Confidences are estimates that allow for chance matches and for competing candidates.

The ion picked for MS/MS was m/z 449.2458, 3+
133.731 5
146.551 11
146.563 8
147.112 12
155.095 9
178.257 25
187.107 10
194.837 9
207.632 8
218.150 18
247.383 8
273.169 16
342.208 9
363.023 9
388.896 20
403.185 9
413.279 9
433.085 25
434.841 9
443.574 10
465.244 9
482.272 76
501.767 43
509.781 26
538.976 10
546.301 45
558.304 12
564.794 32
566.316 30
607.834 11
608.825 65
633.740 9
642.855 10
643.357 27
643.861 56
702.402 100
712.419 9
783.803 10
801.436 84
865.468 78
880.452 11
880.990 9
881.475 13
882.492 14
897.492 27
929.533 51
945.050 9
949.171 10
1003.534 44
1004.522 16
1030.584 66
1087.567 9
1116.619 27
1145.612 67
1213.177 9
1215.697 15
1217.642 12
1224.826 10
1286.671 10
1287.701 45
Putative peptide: DVIHYRKTDAK (99%)
Calculated monoisotopic mass: 1344.7150 Da
Precursor error: +0.4 ppm
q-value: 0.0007
From protein: DNA replication licensing factor MCM4 (MCM4, P33991)
Position in protein: 417-427
Precursor neutral mass: 1344.716 Da
Order taken from the database: none
What each peak is: 147.112 is y1 | 187.107 is a2 | 218.150 is y2 | 443.574 is precursor-NH3+++ | 465.244 is b4 | 482.272 is c4 | 501.767 is z8++ | 509.781 is y8++ | 546.301 is z5 | 558.304 is z9++ | 564.794 is b9++ | 566.316 is y9++ | 607.834 is z10++ | 608.825 is c10++ | 702.402 is z6 | 801.436 is c6 | 865.468 is z7 | 881.475 is y7 | 929.533 is c7 | 1003.534 is z8+H | 1030.584 is c8 | 1116.619 is z9+H | 1145.612 is c9

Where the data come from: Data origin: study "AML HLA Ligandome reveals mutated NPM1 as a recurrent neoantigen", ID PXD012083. The sample originates from Homo sapiens. Recorded for this sample: clinical group: acute myeloid leukemia; extract: HLA-bound peptides (immunoprecipitation). The peptides were measured without protease digestion. Fragmentation method: EThcD.